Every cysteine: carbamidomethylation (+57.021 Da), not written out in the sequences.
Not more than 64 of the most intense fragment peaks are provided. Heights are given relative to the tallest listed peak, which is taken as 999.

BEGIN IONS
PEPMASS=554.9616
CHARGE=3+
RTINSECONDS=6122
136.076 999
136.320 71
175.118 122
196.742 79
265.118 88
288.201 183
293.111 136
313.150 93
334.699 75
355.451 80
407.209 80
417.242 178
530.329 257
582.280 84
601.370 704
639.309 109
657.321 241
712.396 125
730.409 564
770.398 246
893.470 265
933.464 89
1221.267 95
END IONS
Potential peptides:
1. VPSGASTGIYEALELR (near certain)
Modified residues: none
Elemental formula: C73H119N19O25
Monoisotopic mass: 1661.8625 Da
Explained intensity: 90%
Backbone bonds with an ion: 8 of 15
Precursor neutral mass: 1661.863 Da
Cleavage: one end was not made by the enzyme
Ions assigned: immonium Y = 136.08 | y1 = 175.12 | int YE-CO = 265.12 | y2 = 288.20 | int YE = 293.11 | int PSGA = 313.15 | y3 = 417.24 | y4 = 530.33 | b7-H2O = 582.28 | y5 = 601.37 | b8-H2O = 639.31 | b8 = 657.32 | y6-H2O = 712.40 | y6 = 730.41 | b9 = 770.40 | y7 = 893.47 | b10 = 933.46

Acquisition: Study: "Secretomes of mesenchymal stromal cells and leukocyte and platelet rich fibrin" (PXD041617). organism=Homo sapiens. Peptides were generated by digestion with trypsin. Instrument: LTQ Orbitrap Elite, HCD.